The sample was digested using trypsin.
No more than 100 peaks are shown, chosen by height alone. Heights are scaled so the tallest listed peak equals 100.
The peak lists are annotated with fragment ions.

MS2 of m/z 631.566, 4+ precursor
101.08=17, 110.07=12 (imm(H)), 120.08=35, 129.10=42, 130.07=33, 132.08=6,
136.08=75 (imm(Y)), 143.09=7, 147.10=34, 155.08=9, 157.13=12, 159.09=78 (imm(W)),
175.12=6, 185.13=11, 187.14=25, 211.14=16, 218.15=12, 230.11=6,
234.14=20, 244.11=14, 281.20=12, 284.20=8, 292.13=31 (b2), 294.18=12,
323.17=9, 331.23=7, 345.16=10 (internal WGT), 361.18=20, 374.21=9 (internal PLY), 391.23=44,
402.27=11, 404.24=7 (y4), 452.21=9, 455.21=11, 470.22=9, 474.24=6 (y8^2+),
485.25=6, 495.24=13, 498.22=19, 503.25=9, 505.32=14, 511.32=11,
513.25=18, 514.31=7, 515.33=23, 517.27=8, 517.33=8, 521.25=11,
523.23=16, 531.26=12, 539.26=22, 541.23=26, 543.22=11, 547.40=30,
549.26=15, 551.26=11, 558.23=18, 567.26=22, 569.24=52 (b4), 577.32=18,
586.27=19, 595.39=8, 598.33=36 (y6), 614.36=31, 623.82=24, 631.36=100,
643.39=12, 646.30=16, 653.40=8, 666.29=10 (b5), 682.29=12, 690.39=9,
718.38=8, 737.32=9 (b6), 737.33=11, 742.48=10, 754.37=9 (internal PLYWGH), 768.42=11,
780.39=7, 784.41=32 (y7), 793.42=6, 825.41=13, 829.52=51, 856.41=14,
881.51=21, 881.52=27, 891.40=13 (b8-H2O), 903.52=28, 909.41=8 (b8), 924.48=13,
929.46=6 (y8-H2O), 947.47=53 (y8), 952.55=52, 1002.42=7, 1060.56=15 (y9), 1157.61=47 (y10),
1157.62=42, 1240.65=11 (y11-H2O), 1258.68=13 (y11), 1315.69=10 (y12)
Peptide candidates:
1) YQYNPAATIWGTPLYWGHAVSK (99%)
Mods: none | Elemental formula: C121H167N29O31 | Theoretical neutral mass: 2522.2383 Da | Matched intensity: 29% | Peptide ends: one end was not made by the enzyme | Order not shown by the fragments: Y1-Q2, Y3-N4, A7-T8, I9-W10, G17-H18, A19-K22